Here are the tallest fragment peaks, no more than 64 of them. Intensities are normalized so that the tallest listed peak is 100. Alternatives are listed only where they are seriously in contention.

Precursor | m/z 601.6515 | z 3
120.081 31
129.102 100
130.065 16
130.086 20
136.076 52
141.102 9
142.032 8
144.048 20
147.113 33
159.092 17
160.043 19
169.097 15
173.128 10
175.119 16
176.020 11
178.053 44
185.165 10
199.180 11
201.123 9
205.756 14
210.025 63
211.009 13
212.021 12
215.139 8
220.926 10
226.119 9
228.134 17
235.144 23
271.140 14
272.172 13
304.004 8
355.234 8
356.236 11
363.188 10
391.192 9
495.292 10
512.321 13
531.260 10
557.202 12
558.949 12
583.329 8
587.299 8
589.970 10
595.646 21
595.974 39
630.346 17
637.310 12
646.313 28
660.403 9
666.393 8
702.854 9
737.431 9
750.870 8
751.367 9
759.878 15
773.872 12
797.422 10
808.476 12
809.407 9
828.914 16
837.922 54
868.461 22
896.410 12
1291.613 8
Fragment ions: 147.113 y1, 363.188 y3, 630.346 y6, 896.410 y8, 1291.613 y13, 646.313 y13++, 702.854 y14++, 759.878 y15++, 809.407 y16++, 837.922 y17++, 558.949 y17+++, 512.321 b5, 666.393 b7, 737.431 b8, 808.476 b9, 587.299 b12++, 828.914 b17++, 129.102 y1-H2O, 130.086 y1-NH3, 637.310 y13-H2O++, 750.870 y15-H2O++, 751.367 y15-NH3++, 169.097 b2-NH3, 495.292 b5-NH3, 595.646 parent-H2O+++, 595.974 parent-NH3+++, 226.119 internal PGA, 271.140 internal GVN
Suggested sequence: KGVNLPGAAVDLPAVSEK and a potassium ion in place of a proton (+37.956 Da), position not fixed by the fragments
Conf.: highly likely
Protein match: Pyruvate kinase PKM (PKM, P14618)
Residues: 207-224
Precursor neutral mass: 1801.933 Da

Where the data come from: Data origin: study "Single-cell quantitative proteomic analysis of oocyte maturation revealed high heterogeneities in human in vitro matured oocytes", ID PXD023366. This sample is of Homo sapiens origin. Cleavage enzyme: trypsin. Instrument = Q Exactive HF; fragmentation = HCD.